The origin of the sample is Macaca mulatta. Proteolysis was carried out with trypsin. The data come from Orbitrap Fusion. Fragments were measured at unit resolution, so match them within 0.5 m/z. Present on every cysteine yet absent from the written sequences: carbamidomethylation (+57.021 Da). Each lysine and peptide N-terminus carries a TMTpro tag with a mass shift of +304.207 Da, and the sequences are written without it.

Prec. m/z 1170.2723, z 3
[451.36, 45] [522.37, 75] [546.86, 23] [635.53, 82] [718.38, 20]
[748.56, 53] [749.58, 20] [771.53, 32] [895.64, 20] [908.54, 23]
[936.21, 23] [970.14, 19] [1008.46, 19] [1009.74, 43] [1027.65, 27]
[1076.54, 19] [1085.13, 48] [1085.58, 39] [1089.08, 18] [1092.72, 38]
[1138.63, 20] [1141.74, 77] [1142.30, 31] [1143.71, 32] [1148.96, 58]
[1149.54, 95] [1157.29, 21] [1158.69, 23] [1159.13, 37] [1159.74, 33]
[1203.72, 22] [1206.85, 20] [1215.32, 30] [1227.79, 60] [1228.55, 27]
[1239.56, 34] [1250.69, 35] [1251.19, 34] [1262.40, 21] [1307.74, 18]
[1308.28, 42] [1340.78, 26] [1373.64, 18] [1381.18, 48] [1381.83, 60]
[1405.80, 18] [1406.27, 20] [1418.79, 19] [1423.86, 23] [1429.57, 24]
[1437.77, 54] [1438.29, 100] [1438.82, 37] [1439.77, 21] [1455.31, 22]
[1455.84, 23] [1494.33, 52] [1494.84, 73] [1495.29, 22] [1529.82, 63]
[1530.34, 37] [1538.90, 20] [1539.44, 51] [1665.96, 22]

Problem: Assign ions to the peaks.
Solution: y1 at 451.36, y2 at 522.37, b8^2 at 546.86, y3 at 635.53, b11^2 at 718.38, y4 at 748.56, y4 M+1 at 749.58, b5 at 771.53, y5 at 895.64, b6 at 908.54, b15^2 at 970.14, y6 at 1009.74, b16^2 at 1027.65, b17^2 at 1085.13, b8 at 1092.72, y7-H2O at 1138.63, b18^2 at 1141.74, y8 at 1227.79, b20^2 at 1250.69, b21^2 at 1307.74, y9 at 1340.78, b22^2 at 1381.18, b11-NH3 at 1418.79, b23^2 at 1437.77, y10 at 1455.84, b24^2 at 1494.33, b25^2 at 1529.82, y25^2 at 1538.90

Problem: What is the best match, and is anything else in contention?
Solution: QPAAVHALIDDTQNCDDIAM(+15.99)NFIIAK, firm